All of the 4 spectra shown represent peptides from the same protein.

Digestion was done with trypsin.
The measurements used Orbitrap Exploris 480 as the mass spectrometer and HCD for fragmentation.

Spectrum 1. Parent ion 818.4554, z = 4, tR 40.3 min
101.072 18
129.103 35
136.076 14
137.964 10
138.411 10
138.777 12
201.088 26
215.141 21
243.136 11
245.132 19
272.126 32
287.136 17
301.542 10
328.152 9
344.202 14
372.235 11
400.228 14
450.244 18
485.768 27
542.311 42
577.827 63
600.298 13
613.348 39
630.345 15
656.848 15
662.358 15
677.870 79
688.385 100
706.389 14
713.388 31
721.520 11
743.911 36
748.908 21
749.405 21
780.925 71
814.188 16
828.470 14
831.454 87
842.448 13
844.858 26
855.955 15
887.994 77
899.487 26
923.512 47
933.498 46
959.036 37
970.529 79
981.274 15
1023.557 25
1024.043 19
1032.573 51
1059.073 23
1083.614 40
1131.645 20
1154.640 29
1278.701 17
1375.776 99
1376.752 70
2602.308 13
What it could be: {"KLEIGSAEAALAAEAAITGQPFVVTAVTEKER": "90%"}
Fragment annotation: imm Q = 101.072 | int. AE = 201.088 | int. IT = 215.141 | int. LE = 243.136 | int. PF = 245.132 | int. AEA = 272.126 | y2-NH3+ = 287.136 | int. PFV = 344.202 | b9++ = 450.244 | b10++ = 485.768 | b11++ = 542.311 | b12++ = 577.827 | b13++ = 613.348 | y5+ = 662.358 | b14++ = 677.870 | y12++ = 688.385 | y20+++ = 706.389 | b15++ = 713.388 | y13-NH3++ = 743.911 | b16++ = 748.908 | b16++ iso1 = 749.405 | y14++ = 780.925 | precursor-NH3++++ = 814.188 | y15++ = 831.454 | y16++ = 887.994 | b9+ = 899.487 | y17++ = 923.512 | y8+ = 933.498 | y18++ = 959.036 | b10+ = 970.529 | y19++ = 1023.557 | y9+ = 1032.573 | y20++ = 1059.073 | b11+ = 1083.614 | y10+ = 1131.645 | b12+ = 1154.640 | y11+ = 1278.701 | y12+ = 1375.776

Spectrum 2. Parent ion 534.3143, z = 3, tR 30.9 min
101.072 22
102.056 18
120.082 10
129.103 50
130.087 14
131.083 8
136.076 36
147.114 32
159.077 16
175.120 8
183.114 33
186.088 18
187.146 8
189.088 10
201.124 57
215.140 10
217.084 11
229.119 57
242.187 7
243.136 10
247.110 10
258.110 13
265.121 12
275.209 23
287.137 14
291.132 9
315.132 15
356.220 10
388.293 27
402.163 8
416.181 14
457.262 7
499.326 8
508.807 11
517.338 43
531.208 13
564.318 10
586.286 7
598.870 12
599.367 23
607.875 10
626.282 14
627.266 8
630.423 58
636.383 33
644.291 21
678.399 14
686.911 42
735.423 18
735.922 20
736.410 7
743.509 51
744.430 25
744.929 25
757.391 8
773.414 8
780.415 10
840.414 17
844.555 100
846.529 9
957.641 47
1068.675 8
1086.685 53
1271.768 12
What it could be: {"LDTGQELTLLELKK": "99%"}
Fragment annotation: imm Q = 101.072 | imm E = 102.056 | y1-H2O+ = 129.103 | y1-NH3+ = 130.087 | int. TG-CO = 131.083 | y1+ = 147.114 | int. TG = 159.077 | int. GQ = 186.088 | int. LT-CO = 187.146 | int. DT-CO = 189.088 | a2+ = 201.124 | int. LT = 215.140 | int. DT = 217.084 | b2+ = 229.119 | int. LK = 242.187 | int. EL = 243.136 | int. QE = 258.110 | y2+ = 275.209 | int. TGQ = 287.137 | int. GQE = 315.132 | int. LLE = 356.220 | y3+ = 388.293 | int. DTGQ = 402.163 | int. TGQE = 416.181 | y4-H2O+ = 499.326 | y4+ = 517.338 | y10-H2O++ = 598.870 | y10-NH3++ = 599.367 | y10++ = 607.875 | b6-H2O+ = 626.282 | b6-NH3+ = 627.266 | y5+ = 630.423 | y11++ = 636.383 | b6+ = 644.291 | y12-NH3++ = 678.399 | y12++ = 686.911 | y13-H2O++ = 735.423 | y13-H2O++ iso1 = 735.922 | y6+ = 743.509 | y13++ = 744.430 | y13++ iso1 = 744.929 | b8-H2O+ = 840.414 | y7+ = 844.555 | y8+ = 957.641 | y9-H2O+ = 1068.675 | y9+ = 1086.685 | y11+ = 1271.768

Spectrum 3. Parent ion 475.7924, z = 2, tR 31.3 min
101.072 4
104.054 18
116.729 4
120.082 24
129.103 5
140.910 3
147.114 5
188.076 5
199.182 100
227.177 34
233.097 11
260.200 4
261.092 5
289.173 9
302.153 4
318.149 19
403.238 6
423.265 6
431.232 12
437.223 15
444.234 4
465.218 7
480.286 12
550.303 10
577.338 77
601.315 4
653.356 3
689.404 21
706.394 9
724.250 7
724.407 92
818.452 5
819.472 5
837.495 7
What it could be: {"LIFPGYLK": "99%"}
Fragment annotation: imm F = 120.082 | y1-H2O+ = 129.103 | y1+ = 147.114 | a2+ = 199.182 | b2+ = 227.177 | y2+ = 260.200 | y5++ = 289.173 | int. FPG = 302.153 | int. PGY = 318.149 | y3+ = 423.265 | int. PGYL = 431.232 | int. FPGY = 465.218 | y4+ = 480.286 | y5+ = 577.338 | y6+ = 724.407 | y7+ = 837.495

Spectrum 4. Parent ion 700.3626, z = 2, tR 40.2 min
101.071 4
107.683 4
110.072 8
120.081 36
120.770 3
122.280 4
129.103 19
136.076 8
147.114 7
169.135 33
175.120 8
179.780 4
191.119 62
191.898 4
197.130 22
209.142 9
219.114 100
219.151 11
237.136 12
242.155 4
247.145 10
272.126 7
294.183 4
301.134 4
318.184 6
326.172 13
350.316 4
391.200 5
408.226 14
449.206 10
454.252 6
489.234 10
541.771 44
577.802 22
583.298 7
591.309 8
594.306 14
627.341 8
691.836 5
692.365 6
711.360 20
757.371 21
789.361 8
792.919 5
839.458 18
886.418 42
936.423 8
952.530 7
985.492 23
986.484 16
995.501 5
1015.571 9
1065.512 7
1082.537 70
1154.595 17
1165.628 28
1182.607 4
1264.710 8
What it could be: {"AFVPVEYWNFK": "99%"}
Fragment annotation: imm F = 120.081 | y1-H2O+ = 129.103 | imm Y = 136.076 | y1+ = 147.114 | int. VP-CO = 169.135 | a2+ = 191.119 | int. VP = 197.130 | b2+ = 219.114 | int. FV-CO = 219.151 | int. FV = 247.145 | y2+ = 294.183 | int. WN = 301.134 | b3+ = 318.184 | int. PVE = 326.172 | y3-NH3+ = 391.200 | y3+ = 408.226 | int. PVEY = 489.234 | y8++ = 541.771 | y9++ = 591.309 | y4+ = 594.306 | y5+ = 757.371 | int. PVEYWN = 789.361 | y6+ = 886.418 | y7+ = 985.492 | y8-NH3+ = 1065.512 | y8+ = 1082.537

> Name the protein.
DNA topoisomerase 1 (topA, A0A4V0YRD0, Solidesulfovibrio carbinolicus).

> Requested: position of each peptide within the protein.
AFVPVEYWNFK (184-194), KLEIGSAEAALAAEAAITGQPFVVTAVTEKER (216-247), LIFPGYLK (410-417), LDTGQELTLLELKK (433-446).

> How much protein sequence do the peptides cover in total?
9% coverage, from 65 of 755 residues.